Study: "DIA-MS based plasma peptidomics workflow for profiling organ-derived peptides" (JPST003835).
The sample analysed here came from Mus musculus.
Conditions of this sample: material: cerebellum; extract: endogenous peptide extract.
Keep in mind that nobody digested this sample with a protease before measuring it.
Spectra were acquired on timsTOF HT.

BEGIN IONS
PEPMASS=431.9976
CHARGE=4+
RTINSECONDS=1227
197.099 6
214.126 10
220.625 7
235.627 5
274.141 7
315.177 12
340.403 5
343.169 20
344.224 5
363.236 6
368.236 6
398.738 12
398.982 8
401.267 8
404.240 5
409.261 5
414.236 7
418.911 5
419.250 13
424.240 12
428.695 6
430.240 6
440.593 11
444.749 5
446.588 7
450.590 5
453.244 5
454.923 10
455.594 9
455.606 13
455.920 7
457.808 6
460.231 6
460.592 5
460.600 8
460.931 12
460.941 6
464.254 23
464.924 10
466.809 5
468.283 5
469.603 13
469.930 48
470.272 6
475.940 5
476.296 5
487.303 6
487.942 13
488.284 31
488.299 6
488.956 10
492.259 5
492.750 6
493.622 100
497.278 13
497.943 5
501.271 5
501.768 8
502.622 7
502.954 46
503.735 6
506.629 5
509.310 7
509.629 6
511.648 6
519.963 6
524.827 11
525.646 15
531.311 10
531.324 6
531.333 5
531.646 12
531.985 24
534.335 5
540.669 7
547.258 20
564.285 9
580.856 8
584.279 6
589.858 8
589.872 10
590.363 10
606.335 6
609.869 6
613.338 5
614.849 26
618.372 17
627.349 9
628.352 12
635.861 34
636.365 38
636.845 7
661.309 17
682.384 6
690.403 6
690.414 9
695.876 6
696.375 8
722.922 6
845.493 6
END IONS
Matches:
* GREFGNLARIRHVIS, 99%
Modified residues: none
Theoretical neutral mass: 1723.9594 Da
Mass error: +1.1 ppm
Matched intensity: 33%
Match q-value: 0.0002
From protein: Cytochrome b-c1 complex subunit 8 (Uqcrq, Q9CQ69)
Position in protein: 2-16
Taxon: Mus musculus
Measured neutral mass: 1723.961 Da
Residues whose order the peaks leave open: G1-R2, A8-R9, I10-R11, I14-S15
Fragment ions: b12+++ at 469.930; b13+++ at 502.954; b11++ M+1 at 636.365; b11++ at 635.861; b3 at 343.169; b5 at 547.258; y11++ at 618.372; b6 at 661.309; b11+++ at 424.240; a3 at 315.177; b2 at 214.126; y10++ M+1 at 590.363; b11-NH3++ at 627.349; y10++ at 589.858; b12-NH3++ M+1 at 696.375; y10-H2O++ at 580.856; b2-NH3 at 197.099; b12-NH3++ at 695.876; b9-NH3++ at 492.750; y11-NH3++ at 609.869; b9++ at 501.271; b9-H2O++ at 492.259; y8++ at 476.296